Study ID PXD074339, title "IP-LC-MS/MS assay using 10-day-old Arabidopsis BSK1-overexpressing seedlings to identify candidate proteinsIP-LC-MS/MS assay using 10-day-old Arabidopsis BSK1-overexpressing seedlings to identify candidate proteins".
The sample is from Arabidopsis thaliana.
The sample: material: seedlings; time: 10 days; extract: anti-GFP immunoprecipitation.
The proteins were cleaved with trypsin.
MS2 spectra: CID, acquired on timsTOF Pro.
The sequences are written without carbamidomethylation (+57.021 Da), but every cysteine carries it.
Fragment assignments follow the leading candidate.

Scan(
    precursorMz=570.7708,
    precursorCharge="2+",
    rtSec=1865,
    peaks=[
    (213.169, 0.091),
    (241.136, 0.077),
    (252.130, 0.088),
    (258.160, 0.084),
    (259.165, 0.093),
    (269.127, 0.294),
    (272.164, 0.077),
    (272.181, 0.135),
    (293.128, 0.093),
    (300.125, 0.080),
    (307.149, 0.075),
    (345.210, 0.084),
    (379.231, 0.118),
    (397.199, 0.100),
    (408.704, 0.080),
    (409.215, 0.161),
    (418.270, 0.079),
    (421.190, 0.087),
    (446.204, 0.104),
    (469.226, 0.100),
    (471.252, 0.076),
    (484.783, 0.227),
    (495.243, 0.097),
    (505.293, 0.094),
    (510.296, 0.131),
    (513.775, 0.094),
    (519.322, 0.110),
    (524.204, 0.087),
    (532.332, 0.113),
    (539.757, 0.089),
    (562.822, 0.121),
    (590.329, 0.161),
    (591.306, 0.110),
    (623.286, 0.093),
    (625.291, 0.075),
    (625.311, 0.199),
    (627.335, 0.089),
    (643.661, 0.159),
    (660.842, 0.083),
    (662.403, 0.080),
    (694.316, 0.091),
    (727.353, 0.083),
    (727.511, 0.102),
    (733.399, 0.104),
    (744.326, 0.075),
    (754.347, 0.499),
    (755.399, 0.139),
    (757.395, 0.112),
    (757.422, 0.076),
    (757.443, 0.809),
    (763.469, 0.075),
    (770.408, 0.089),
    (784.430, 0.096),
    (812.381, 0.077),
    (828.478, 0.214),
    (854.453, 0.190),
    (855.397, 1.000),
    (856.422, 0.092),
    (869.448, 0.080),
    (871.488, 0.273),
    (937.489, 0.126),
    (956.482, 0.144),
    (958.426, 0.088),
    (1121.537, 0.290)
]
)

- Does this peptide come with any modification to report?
  No.

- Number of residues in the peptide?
  9 residues long.

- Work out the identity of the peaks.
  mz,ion
409.215,y(3) +FSR
625.291,y(5) +DT
754.347,y(6) +E
855.397,y(7) +T
469.226,y(8)-17^2+
258.160,a(2)

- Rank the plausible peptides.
  WVTEDTFSR
ID confidence: 98%

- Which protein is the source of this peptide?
  Zinc finger transcription factor YY1 (YY1, Q2V3L3), residues 48 to 56 (not unique: other genes encoding it, 1).